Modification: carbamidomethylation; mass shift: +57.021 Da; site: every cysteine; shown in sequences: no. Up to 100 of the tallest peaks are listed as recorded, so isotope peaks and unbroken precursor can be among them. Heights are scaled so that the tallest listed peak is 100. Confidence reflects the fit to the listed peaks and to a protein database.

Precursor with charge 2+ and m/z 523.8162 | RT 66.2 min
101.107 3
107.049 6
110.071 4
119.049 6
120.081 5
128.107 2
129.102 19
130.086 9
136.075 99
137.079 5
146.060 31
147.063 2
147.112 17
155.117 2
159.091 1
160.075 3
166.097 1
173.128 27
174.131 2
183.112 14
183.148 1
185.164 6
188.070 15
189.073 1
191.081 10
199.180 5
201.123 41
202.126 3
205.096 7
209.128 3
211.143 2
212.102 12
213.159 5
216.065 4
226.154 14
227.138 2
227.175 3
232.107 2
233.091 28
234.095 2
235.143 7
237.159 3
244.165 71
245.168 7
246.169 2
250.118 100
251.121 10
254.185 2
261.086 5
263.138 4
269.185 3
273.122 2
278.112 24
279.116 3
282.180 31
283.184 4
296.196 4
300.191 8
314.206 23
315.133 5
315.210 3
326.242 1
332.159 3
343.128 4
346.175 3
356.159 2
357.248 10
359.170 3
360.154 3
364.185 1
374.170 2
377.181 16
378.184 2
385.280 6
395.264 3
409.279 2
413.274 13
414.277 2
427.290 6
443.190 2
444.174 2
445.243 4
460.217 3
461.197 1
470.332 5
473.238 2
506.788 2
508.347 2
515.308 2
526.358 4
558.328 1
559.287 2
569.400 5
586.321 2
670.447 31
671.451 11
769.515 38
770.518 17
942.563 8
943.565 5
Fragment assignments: 147.112 (y1+), 244.165 (y2+), 357.248 (y3+), 470.332 (y4+), 569.400 (y5+), 670.447 (y6+), 769.515 (y7+), 278.112 (b2+), 377.181 (b3+), 129.102 (y1-H2O+), 130.086 (y1-NH3+), 226.154 (y2-H2O+), 227.138 (y2-NH3+), 261.086 (b2-NH3+), 359.170 (b3-H2O+), 360.154 (b3-NH3+), 460.217 (b4-H2O+), 461.197 (b4-NH3+), 559.287 (b5-H2O+), 250.118 (a2+), 173.128 (int. VT-CO), 183.112 (int. VT-H2O), 183.148 (int. IP-CO), 185.164 (int. VI-CO), 199.180 (int. II-CO), 201.123 (int. VT), 211.143 (int. IP), 213.159 (int. VI), 227.175 (int. II), 235.143 (int. YV-CO), 263.138 (int. YV), 282.180 (int. VTV-H2O), 296.196 (int. TVI-H2O), 300.191 (int. VTV), 314.206 (int. TVI), 326.242 (int. VII), 346.175 (int. YVT-H2O), 364.185 (int. YVT), 413.274 (int. VTVI), 427.290 (int. TVII), 101.107 (Imm-K), 136.075 (Imm-Y), 137.079 (Imm-Y isotope), 174.131 (int. VT-CO isotope), 202.126 (int. VT isotope), 245.168 (y2+ isotope), 251.121 (a2+ isotope), 279.116 (b2+ isotope), 283.184 (int. VTV-H2O isotope), 315.210 (int. TVI isotope), 378.184 (b3+ isotope), 414.277 (int. VTVI isotope), 671.451 (y6+ isotope), 770.518 (y7+ isotope)
Candidates, best first:
1) NYVTVIIPK - 0.99
Explained intensity: 77%
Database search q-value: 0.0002
Neutral mass: 1045.618 Da
Residues the ladder does not order: N1-Y2

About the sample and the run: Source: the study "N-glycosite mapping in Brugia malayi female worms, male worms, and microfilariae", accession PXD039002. The analysed material came from Brugia malayi. Cleavage enzyme: trypsin. MS2 spectra: HCD, acquired on Q Exactive.